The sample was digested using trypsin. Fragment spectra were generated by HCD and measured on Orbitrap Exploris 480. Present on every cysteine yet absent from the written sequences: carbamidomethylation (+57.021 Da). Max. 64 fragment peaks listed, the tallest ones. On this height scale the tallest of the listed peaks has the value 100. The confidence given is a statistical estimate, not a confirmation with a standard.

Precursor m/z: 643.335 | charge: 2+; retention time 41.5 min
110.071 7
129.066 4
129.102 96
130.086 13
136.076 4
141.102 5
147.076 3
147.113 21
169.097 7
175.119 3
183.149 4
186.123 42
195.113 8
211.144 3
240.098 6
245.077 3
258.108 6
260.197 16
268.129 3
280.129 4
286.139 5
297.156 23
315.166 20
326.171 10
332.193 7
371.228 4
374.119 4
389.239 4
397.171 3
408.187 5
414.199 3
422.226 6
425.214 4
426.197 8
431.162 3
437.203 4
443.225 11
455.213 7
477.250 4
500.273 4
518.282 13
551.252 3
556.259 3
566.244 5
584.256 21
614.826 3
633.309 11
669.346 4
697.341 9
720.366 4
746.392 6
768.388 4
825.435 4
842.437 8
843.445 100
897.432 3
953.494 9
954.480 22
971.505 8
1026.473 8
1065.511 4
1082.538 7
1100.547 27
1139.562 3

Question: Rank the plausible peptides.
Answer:
1. GKEQPLDEELK | 99%

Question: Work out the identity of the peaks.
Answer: 843.445 y7; 129.102 y1-H2O; 186.123 b2; 1100.547 y9; 297.156 b3-H2O; 954.480 y8-NH3; 147.113 y1; 584.256 int(PLDEE); 315.166 b3; 260.197 y2; 130.086 y1-NH3; 518.282 y4; 443.225 b4; 633.309 y5; 326.171 int(PLD); 953.494 y8-H2O; 697.341 int(PLDEEL); 971.505 y8; 1026.473 b9; 426.197 b4-NH3; 169.097 b2-NH3; 1082.538 y9-H2O; 455.213 int(PLDE); 746.392 y6; 422.226 y7++; 240.098 int(EQ-H2O); 258.108 int(EQ); 825.435 y7-H2O; 374.119 int(DEE); 371.228 y3-H2O; 500.273 y4-H2O; 768.388 b7; 477.250 y8-H2O++; 389.239 y3; 425.214 b4-H2O; 183.149 int(PL-CO); 897.432 b8; 614.826 y10++; 1139.562 b10; 245.077 int(DE); 211.144 int(PL)

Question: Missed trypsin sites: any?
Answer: 1 missed, following K2.